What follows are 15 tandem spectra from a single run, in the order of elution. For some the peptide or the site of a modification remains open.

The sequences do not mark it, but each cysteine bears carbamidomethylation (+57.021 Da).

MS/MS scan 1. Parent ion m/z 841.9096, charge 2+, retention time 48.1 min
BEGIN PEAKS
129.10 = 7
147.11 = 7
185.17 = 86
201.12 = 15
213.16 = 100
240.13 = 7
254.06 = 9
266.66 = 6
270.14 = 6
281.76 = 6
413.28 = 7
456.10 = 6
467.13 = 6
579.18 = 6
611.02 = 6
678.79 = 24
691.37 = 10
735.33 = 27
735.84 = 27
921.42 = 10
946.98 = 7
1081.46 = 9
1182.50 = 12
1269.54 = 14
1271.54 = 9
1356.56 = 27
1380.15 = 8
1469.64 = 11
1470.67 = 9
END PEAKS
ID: LVLSSTCDDSSNKQK at M+1
How sure: 0.99
Protein match: Uncharacterized protein (NEMVEDRAFT_v1g198667, A7RL30) | Organism: Nematostella vectensis
Matched peaks:
y1-H2O 129.10
y1 147.11
a2 185.17
internal LS 201.12
b2 213.16
b4 413.28
y12(2+) 678.79
y6 691.37
y13(2+) 735.33
y8 921.42
y9 1081.46
y10 1182.50
y11 1269.54
y12 1356.56
y13 1469.64

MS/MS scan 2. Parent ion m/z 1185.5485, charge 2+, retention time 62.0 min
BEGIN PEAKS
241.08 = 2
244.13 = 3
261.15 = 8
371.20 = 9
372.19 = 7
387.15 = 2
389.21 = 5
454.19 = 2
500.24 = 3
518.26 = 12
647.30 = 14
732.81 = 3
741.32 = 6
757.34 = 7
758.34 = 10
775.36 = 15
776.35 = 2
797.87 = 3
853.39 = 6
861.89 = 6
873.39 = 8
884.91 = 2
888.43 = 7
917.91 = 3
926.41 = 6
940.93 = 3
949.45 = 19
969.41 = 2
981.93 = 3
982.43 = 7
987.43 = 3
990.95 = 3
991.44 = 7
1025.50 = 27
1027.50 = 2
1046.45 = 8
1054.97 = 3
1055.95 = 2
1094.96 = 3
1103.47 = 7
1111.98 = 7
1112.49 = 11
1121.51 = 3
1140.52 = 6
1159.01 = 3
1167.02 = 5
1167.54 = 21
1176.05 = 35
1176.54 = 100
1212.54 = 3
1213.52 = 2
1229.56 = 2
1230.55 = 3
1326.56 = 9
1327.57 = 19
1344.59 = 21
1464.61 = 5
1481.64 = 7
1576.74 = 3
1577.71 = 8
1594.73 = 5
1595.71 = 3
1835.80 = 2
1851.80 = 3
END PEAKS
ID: QVEDERTELEDHLQEEQNK at M+1
How sure: 0.99
Protein match: Myosin motor domain-containing protein (NEMVEDRAFT_v1g60683, A7RUF8) | Organism: Nematostella vectensis
Matched peaks:
y2-NH3 244.13
y2 261.15
y3-H2O 371.20
y3-NH3 372.19
internal QEE 387.15
y3 389.21
b4-H2O 454.19
y4-H2O 500.24
y4 518.26
y5 647.30
b12-NH3(2+) 732.81
b12(2+) 741.32
b6 757.34
y6-NH3 758.34
y6 775.36
b13(2+) 797.87
b14-NH3(2+) 853.39
b14(2+) 861.89
y14(2+) 884.91
y7 888.43
b15-NH3(2+) 917.91
b15(2+) 926.41
y15-NH3(2+) 940.93
y15(2+) 949.45
b8-H2O 969.41
b16-H2O(2+) 981.93
b16-NH3(2+) 982.43
b8 987.43
b16(2+) 990.95
b16(2+) 13C 991.44
y8 1025.50
b17-NH3(2+) 1046.45
b17(2+) 1054.97
b18-NH3(2+) 1103.47
b18(2+) 1111.98
y18-NH3(2+) 1112.49
y9 1140.52
prec-H2O(2+) 1176.05
prec-NH3(2+) 1176.54
b10-NH3 1212.54
b10 1229.56
b11-H2O 1326.56
b11-NH3 1327.57
b11 1344.59
b12-NH3 1464.61
b12 1481.64
b13-H2O 1576.74
b13-NH3 1577.71
b13 1594.73
y13-NH3 1595.71
b15 1851.80

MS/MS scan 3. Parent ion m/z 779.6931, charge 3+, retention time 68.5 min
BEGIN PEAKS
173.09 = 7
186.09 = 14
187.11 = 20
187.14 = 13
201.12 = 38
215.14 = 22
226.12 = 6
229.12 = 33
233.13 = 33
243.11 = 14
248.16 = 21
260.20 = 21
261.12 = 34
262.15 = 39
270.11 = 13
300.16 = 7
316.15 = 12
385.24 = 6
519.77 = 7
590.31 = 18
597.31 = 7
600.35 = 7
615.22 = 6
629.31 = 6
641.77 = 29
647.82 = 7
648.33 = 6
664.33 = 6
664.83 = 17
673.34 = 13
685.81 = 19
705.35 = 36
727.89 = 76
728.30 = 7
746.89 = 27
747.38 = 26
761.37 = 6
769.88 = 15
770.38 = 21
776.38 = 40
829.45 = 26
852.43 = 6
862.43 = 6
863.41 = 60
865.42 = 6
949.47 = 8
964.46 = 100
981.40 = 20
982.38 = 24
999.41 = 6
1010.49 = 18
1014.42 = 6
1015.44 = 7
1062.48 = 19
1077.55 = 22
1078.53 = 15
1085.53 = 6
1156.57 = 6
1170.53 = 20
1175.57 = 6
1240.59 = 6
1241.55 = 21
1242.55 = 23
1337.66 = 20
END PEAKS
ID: GANANGTGPDGSPYITSADNSEIK at M+1
How sure: 0.90
Protein match: Myotrophin (NEMVEDRAFT_v1g241764, A7RZH7) | Organism: Nematostella vectensis
Matched peaks:
b3 243.11
y2 260.20
internal GPD 270.11
y5 590.31
y6 705.35
y7 776.38
y8 863.41
y9 964.46
b12-H2O 981.40
b12-NH3 982.38
b12 999.41
y10 1077.55
y11 1240.59
y12 1337.66

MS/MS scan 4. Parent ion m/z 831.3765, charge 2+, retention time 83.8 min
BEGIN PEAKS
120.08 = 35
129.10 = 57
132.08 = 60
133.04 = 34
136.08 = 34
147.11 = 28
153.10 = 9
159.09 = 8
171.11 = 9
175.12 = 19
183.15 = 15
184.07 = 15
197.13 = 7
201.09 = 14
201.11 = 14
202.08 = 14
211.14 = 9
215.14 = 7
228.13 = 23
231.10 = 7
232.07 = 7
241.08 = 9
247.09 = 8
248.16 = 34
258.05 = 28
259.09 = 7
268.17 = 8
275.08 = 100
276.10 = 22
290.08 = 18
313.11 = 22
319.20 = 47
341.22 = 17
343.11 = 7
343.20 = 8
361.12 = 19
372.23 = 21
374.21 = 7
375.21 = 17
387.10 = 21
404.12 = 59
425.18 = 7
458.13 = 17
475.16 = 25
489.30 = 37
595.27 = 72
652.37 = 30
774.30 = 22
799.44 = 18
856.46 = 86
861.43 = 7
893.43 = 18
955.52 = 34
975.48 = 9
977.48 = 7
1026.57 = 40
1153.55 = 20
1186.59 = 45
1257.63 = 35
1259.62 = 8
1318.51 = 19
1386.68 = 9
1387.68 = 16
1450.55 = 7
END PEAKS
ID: NCEACAVGFYGIATK at M+1
How sure: 0.99
Protein match: Laminin subunit beta-1 (NEMVEDRAFT_v1g187372, A7S9X8) | Organism: Nematostella vectensis
Matched peaks:
Imm-F 120.08
y1-H2O 129.10
Imm-C(cam) 133.04
Imm-Y 136.08
y1 147.11
internal AV 171.11
internal EA 201.09
internal AVG 228.13
internal AC 232.07
a2 247.09
y2 248.16
b2-NH3 258.05
b2 275.08
internal CE 290.08
y3 319.20
internal CEA-H2O 343.11
internal CEA 361.12
b3-NH3 387.10
b3 404.12
internal GFYG 425.18
b4-NH3 458.13
b4 475.16
y5 489.30
y6 652.37
y7 799.44
y8 856.46
y9 955.52
y10 1026.57
y11 1186.59
y12 1257.63
y13 1386.68
y13 13C 1387.68

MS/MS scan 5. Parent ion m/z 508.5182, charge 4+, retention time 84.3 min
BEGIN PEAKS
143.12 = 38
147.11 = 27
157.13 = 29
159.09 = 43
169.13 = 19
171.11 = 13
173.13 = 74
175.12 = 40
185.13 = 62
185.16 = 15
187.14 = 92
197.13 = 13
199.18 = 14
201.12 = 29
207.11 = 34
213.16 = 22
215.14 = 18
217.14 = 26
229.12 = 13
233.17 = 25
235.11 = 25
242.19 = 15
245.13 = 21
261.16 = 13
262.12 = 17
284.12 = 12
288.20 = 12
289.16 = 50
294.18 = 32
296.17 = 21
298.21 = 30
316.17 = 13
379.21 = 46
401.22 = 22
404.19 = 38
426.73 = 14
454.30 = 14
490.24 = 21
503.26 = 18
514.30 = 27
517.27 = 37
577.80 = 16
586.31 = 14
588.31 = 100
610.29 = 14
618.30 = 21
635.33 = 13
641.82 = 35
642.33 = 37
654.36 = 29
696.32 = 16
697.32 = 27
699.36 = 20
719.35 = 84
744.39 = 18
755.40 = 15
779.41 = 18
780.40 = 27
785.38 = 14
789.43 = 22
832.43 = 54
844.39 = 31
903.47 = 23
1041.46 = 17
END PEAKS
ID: IKADFAELHEQLQQGFR at M+1
How sure: 0.85
Protein match: H(+)-transporting two-sector ATPase (NEMVEDRAFT_v1g246966, A7SRN1) | Organism: Nematostella vectensis
Matched peaks:
y1 175.12
b2 242.19
y3 379.21
y4-NH3 490.24
y8(2+) 503.26
b10(2+) 577.80
y5-NH3 618.30
y5 635.33
b11(2+) 641.82
b11(2+) 13C 642.33

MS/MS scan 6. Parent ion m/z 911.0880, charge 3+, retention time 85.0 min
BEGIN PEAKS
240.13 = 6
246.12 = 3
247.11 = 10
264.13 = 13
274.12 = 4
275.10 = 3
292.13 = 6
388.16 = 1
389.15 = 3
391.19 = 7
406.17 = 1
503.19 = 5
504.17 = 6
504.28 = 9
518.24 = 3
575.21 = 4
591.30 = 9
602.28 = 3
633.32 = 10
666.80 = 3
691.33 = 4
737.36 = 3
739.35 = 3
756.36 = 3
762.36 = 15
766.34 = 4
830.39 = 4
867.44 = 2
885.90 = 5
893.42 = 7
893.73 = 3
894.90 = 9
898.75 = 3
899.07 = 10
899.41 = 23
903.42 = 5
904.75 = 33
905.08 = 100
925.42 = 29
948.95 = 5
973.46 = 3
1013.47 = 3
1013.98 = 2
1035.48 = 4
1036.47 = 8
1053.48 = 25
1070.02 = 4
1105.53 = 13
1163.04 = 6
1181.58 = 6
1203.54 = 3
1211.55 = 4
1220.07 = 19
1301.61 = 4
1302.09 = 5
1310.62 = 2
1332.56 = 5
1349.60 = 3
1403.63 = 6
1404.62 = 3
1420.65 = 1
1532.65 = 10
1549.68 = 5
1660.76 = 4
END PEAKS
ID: QYNDALERTEEAEKQYEEISER at M+1
How sure: 0.99
Protein match: Tropomyosin (NEMVEDRAFT_v1g237239, Q6S5G5) | Organism: Nematostella vectensis
Matched peaks:
a2 264.13
b2-H2O 274.12
b2-NH3 275.10
b2 292.13
b3-H2O 388.16
b3-NH3 389.15
y3 391.19
b3 406.17
b4-H2O 503.19
b4-NH3 504.17
y4 504.28
y8-H2O(2+) 518.24
b5-NH3 575.21
y9(2+) 591.30
y5 633.32
b11-NH3(2+) 666.80
y11(2+) 691.33
y6 762.36
b13-H2O(2+) 766.34
b14-H2O(2+) 830.39
b15-NH3(2+) 894.90
b15(2+) 903.42
prec-H2O(3+) 904.75
prec-NH3(3+) 905.08
y7 925.42
y15(2+) 948.95
y16(2+) 1013.47
y8-H2O 1035.48
y8-NH3 1036.47
y8 1053.48
y17(2+) 1070.02
y18(2+) 1105.53
y19(2+) 1163.04
y9 1181.58
y20-NH3(2+) 1211.55
y20(2+) 1220.07
y21(2+) 1301.61
y10 1310.62
b11-NH3 1332.56
b11 1349.60
b13-NH3 1532.65
b13 1549.68
b14-NH3 1660.76

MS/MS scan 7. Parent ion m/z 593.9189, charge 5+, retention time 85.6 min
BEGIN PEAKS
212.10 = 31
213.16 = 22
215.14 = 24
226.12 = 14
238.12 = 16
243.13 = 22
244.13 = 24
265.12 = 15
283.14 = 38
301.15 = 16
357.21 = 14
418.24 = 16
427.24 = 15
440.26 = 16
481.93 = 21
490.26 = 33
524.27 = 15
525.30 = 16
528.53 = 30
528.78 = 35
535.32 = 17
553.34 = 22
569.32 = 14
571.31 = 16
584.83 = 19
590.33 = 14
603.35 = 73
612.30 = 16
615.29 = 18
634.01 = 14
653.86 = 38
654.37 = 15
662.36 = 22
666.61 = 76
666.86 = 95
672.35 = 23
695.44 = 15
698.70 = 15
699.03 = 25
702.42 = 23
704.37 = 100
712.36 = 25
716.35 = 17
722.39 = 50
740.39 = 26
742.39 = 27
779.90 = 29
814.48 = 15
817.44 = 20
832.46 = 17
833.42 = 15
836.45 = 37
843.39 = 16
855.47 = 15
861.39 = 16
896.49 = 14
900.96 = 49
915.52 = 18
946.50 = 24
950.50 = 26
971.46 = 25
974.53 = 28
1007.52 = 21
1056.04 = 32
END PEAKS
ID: DGKPVDKLPNVELDHQEDRYILTIR at M+2
How sure: 0.99
Protein match: Ig-like domain-containing protein (NEMVEDRAFT_v1g80763, A7RGM1) | Organism: Nematostella vectensis
Matched peaks:
b3-H2O 283.14
internal DKL 357.21
b8-H2O(2+) 418.24
b8(2+) 427.24
y11(3+) 481.93
b10-NH3(2+) 524.27
y8(2+) 525.30
b6 612.30
y15(3+) 634.01
y10(2+) 653.86
y17(3+) 704.37
y11(2+) 722.39
b7 740.39
y12(2+) 779.90
y13(2+) 836.45
y14(2+) 900.96
y15(2+) 950.50
y16(2+) 1007.52
y17(2+) 1056.04

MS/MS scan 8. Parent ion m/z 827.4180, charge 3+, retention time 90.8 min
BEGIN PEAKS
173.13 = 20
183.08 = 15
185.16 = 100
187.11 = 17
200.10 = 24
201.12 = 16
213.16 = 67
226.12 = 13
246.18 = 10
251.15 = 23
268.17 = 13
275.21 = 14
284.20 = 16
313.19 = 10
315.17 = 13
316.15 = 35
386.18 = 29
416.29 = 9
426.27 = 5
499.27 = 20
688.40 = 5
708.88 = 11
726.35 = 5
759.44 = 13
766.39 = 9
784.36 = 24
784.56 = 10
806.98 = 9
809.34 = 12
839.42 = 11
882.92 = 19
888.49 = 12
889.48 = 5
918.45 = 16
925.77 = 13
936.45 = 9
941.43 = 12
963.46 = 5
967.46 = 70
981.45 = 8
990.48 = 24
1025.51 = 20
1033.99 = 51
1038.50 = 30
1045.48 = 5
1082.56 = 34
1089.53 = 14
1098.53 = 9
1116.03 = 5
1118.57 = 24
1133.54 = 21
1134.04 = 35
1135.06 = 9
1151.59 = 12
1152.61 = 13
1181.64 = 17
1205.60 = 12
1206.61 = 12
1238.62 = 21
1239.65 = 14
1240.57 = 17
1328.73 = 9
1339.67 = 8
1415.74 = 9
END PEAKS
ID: VIAQSGSASFDSFVGHEANSAGLVK at M+2
How sure: 0.99
Protein match: Carboxylesterase type B domain-containing protein (NEMVEDRAFT_v1g119959, A7SIV4) | Organism: Nematostella vectensis
Matched peaks:
a2 185.16
b2 213.16
y2 246.18
b3 284.20
internal IAQ 313.19
y4 416.29
y7 688.40
y8 759.44
y16(2+) 839.42
y17(2+) 882.92
y9 888.49
y18(2+) 918.45
y20(2+) 990.48
y21(2+) 1033.99
b11-H2O 1045.48
y11 1082.56
y22-NH3(2+) 1089.53
y23(2+) 1133.54
y23(2+) 13C 1134.04
y12 1181.64
y14 1415.74

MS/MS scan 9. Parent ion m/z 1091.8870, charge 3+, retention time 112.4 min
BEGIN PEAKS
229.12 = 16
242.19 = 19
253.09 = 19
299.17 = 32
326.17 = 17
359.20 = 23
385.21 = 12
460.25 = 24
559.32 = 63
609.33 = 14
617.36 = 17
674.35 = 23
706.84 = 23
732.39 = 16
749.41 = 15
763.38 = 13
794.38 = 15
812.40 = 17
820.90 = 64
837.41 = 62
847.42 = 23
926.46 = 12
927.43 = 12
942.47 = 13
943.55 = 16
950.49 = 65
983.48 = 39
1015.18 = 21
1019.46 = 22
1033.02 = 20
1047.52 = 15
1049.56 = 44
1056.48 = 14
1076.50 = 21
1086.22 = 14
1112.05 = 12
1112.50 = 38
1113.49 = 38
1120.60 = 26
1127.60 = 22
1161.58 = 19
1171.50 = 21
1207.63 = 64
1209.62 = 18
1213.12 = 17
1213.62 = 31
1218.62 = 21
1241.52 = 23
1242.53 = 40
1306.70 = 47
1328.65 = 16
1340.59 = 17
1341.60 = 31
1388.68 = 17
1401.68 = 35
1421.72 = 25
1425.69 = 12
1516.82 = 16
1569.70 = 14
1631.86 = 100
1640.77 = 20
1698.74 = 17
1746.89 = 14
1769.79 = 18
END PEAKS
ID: IDIKFDDGDKIQHDPLDVSAVIYDVTPSR at M+2
How sure: 0.99
Protein match: Tudor domain-containing protein (NEMVEDRAFT_v1g247841, A7SWQ8) | Organism: Nematostella vectensis
Matched peaks:
b2 229.12
internal IK 242.19
internal HD 253.09
internal DPL 326.17
y3 359.20
internal VTPS 385.21
y4 460.25
y5 559.32
b5 617.36
y6 674.35
b6 732.39
b13(2+) 763.38
b14(2+) 820.90
y7 837.41
b7 847.42
y17(2+) 942.47
y8 950.49
b17(2+) 983.48
y27(3+) 1015.18
b9 1019.46
b18(2+) 1033.02
y9 1049.56
b20(2+) 1112.05
y10 1120.60
b21(2+) 1161.58
y11 1207.63
b22-NH3(2+) 1209.62
y22(2+) 1213.12
y22(2+) 13C 1213.62
y12 1306.70
y25(2+) 1401.68
y13 1421.72
y15 1631.86
y16 1746.89

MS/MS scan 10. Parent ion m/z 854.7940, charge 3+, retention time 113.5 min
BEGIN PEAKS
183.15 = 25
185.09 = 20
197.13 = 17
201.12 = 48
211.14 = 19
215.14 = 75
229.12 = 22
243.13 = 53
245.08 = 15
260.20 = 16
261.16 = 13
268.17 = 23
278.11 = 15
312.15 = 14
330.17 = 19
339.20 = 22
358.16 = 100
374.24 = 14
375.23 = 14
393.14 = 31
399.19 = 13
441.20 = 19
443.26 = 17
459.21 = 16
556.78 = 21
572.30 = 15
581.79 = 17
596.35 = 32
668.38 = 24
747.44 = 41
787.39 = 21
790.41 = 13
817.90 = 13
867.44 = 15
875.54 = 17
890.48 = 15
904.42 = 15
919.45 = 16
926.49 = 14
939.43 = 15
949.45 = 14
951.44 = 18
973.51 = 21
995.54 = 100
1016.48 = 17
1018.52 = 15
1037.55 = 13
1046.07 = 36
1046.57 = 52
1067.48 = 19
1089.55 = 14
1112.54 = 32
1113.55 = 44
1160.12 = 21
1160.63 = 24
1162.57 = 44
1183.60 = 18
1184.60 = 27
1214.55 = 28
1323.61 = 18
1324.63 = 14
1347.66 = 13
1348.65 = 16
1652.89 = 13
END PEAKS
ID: LEDITPLQFYTEHVKPLYNIK at M+1
How sure: 0.90
Protein match: Bleomycin hydrolase (NEMVEDRAFT_v1g86594, A7RM23) | Organism: Nematostella vectensis
Matched peaks:
a2 215.14
b2 243.13
y2 260.20
a3 330.17
internal PLQ 339.20
b3 358.16
y3 374.24
internal EDIT 459.21
b5 572.30
y6 747.44
y7 875.54
y14(2+) 890.48
y16(2+) 995.54
y17-NH3(2+) 1037.55
y17(2+) 1046.07
y17(2+) 13C 1046.57
y19(2+) 1160.12

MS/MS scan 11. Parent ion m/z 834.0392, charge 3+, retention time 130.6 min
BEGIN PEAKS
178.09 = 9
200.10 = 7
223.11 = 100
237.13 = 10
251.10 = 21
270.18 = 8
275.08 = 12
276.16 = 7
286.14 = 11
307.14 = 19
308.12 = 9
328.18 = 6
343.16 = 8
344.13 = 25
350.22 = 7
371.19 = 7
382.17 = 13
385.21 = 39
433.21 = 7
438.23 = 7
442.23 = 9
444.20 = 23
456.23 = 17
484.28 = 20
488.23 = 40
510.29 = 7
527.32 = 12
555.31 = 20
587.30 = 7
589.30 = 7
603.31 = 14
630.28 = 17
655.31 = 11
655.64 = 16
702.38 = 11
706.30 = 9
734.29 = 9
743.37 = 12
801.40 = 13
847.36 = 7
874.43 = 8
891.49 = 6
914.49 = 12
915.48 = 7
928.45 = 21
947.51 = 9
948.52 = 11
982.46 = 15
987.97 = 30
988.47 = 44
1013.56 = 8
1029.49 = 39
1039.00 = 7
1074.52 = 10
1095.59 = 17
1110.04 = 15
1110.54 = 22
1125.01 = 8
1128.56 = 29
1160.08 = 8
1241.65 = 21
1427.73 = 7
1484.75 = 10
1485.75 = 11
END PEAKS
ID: SYGGCPMDFGWLVTGQLWHCK at M+1
How sure: 0.99
Protein match: Uncharacterized protein (NEMVEDRAFT_v1g205949, A7S2W7) | Organism: Nematostella vectensis
Matched peaks:
a2 223.11
b2 251.10
internal GGC 275.08
y2 307.14
b3 308.12
internal PMD 344.13
y3 444.20
y4 630.28
y5 743.37
y7 928.45
y16(2+) 987.97
y16(2+) 13C 988.47
y8 1029.49
y19(2+) 1125.01
y9 1128.56
y10 1241.65
y11 1427.73
y12 1484.75
y12 13C 1485.75

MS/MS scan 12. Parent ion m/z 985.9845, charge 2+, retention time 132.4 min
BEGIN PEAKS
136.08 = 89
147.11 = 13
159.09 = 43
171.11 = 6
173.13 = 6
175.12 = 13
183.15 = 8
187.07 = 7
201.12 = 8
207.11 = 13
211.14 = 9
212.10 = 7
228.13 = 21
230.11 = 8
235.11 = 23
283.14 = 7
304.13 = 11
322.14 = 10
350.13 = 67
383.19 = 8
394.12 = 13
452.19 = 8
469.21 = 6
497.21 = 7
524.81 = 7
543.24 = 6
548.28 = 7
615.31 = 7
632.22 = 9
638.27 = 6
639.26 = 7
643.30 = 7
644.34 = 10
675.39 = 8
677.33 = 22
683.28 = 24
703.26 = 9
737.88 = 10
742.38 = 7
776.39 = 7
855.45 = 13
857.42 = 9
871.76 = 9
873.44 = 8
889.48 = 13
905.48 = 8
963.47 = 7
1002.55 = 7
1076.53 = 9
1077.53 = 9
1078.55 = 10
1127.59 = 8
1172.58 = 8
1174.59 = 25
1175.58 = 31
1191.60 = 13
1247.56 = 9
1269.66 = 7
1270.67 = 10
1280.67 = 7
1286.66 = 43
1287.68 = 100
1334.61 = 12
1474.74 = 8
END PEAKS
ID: GEYFWPIGDTGAWTGALK at M+2
How sure: 0.75
Matched peaks:
Imm-Y 136.08
y1 147.11
Imm-W 159.09
b2 187.07
internal TGA-H2O 212.10
internal TGA 230.11
a3 322.14
b3 350.13
internal PIGD 383.19
a4 469.21
b4 497.21
y6 675.39
b5 683.28
y11 1076.53
y12-NH3 1172.58
y13 1286.66

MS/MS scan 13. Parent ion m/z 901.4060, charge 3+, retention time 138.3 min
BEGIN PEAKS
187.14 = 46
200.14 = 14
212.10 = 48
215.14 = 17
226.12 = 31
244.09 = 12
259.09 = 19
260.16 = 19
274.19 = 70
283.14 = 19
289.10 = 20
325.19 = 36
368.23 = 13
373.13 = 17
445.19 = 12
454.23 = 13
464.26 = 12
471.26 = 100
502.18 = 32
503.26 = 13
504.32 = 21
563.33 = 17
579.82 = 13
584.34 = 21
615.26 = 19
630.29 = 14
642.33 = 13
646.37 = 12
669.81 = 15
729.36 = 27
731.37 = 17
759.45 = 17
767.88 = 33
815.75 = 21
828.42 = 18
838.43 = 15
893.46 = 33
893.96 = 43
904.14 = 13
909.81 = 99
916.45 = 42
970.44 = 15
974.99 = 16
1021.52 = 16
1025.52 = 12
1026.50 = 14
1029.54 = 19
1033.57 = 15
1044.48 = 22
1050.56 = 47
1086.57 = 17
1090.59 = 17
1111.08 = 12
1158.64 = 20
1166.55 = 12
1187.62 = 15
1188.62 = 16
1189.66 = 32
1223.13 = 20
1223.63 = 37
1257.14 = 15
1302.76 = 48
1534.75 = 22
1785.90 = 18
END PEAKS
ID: [+43.0058]-AEEELMQYMPVKDEEDMSPFLK
How sure: 0.35
Matched peaks:
b2 244.09
b3 373.13
b4 502.18
y4 504.32
b5 615.26
y11(2+) 669.81
y13(2+) 767.88
y16-NH3(2+) 970.44
y17(2+) 1044.48
y13 1534.75

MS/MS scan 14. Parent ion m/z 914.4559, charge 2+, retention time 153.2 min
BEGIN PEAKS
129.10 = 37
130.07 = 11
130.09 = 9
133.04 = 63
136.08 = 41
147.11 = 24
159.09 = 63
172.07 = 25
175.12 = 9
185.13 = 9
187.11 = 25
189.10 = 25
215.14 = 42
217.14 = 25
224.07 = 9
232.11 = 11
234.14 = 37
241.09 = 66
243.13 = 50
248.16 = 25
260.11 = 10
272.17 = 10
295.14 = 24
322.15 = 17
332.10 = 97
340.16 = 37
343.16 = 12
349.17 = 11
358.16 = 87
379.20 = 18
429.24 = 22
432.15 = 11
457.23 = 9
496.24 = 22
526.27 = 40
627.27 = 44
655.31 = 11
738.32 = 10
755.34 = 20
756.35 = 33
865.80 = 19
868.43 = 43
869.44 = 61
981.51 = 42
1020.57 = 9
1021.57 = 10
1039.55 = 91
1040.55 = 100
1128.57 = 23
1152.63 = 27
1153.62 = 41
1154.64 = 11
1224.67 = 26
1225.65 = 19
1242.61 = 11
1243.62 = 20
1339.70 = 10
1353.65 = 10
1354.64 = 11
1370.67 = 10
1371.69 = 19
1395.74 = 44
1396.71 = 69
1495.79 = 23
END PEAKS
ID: LEDVQNFILQMFDSK at M+1
How sure: 0.99
Protein match: Uncharacterized protein (NEMVEDRAFT_v1g234118, A7RKI8) | Organism: Nematostella vectensis
Matched peaks:
y1-H2O 129.10
y1-NH3 130.09
y1 147.11
a2 215.14
y2 234.14
b2 243.13
internal DVQ 343.16
y3 349.17
b3 358.16
a4 429.24
b4 457.23
y4 496.24
y5 627.27
y6-NH3 738.32
y6 755.34
y7 868.43
y7 13C 869.44
y8 981.51
y9 1128.57
y10 1242.61
y10 13C 1243.62
y11-NH3 1353.65
y11 1370.67

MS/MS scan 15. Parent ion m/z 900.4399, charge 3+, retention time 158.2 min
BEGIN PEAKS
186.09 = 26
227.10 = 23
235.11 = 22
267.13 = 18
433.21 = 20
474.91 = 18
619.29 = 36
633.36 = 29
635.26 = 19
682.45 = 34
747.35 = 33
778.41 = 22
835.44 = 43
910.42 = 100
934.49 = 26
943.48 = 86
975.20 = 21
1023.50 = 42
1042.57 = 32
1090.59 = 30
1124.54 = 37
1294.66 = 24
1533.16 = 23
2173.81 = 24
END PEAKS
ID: ANMNN[+0.9840]GDVFIVDLGLTLYQWNGSR at M+1
How sure: 0.55
Not ruled out: ANMNNGDVFIVDLGLTLYQWNGSR at M+2 (confidence 0.20); ANMN[+0.9840]NGDVFIVDLGLTLYQWNGSR at M+1 (confidence 0.10)
A deamidated peptide is hard to tell from a heavier isotope of the unmodified one.
Protein match: Gelsolin-like domain-containing protein (NEMVEDRAFT_v1g98719, A7RZ87) | Organism: Nematostella vectensis
Matched peaks, assuming the first:
b2 186.09
y4 433.21
y5 619.29
y6 747.35
y7 910.42
y8 1023.50
y9 1124.54
y11 1294.66

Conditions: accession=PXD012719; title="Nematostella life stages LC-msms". Taxonomy: Nematostella vectensis. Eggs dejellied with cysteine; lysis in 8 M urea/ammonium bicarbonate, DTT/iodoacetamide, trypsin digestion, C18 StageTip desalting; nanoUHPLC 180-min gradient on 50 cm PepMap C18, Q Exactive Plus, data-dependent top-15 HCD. Proteins were proteolysed with trypsin. Fragmentation | HCD.